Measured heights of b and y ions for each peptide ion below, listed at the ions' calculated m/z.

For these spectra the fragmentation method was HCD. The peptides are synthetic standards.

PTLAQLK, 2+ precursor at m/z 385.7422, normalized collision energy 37
147.113 : 100.0 (y1)
199.108 : 30.9 (b2)
260.197 : 65.0 (y2)
312.192 : 26.7 (b3)
388.255 : 20.9 (y3)
459.293 : 59.5 (y4)
572.377 : 31.7 (y5)
673.424 : 31.9 (y6)

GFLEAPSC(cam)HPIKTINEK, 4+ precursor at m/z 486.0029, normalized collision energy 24
147.113 : 2.9 (y1)
205.097 : 29.4 (b2)
302.669 : 0.8 (y5++)
318.181 : 11.7 (b3)
390.198 : 1.6 (y3)
447.224 : 2.5 (b4)
475.250 : 100.0 (y12+++)
498.929 : 53.8 (y13+++)
503.282 : 1.2 (y4)
518.261 : 2.2 (b5)
540.314 : 3.1 (y9++)
541.943 : 5.3 (y14+++)
579.638 : 26.1 (y15+++)
604.330 : 2.7 (y5)
620.329 : 5.7 (y10++)
663.845 : 15.8 (y11++)
712.372 : 84.6 (y12++)
732.425 : 1.7 (y6)
747.890 : 64.1 (y13++)
812.412 : 11.8 (y14++)
942.562 : 3.5 (y8)

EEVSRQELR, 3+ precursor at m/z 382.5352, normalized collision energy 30
175.119 : 12.6 (y1)
259.092 : 1.5 (b2)
288.203 : 25.9 (y2)
351.206 : 10.6 (y5++)
394.722 : 100.0 (y6++)
417.246 : 4.4 (y3)
444.257 : 62.5 (y7++)
508.778 : 8.9 (y8++)
545.304 : 8.3 (y4)
729.353 : 0.5 (b6)

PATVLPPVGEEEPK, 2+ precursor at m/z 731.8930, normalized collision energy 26
169.097 : 5.5 (b2)
244.166 : 2.3 (y2)
270.145 : 9.9 (b3)
369.213 : 23.8 (b4)
482.297 : 26.1 (b5)
491.248 : 4.4 (y9++)
502.251 : 0.6 (y4)
547.790 : 0.5 (y10++)
579.350 : 0.7 (b6)
688.315 : 1.4 (y6)
884.436 : 4.5 (y8)
981.489 : 100.0 (y9)
1094.573 : 15.7 (y10)
1193.641 : 3.1 (y11)
1219.620 : 0.7 (b12)
1294.689 : 4.2 (y12)
1365.726 : 0.5 (y13)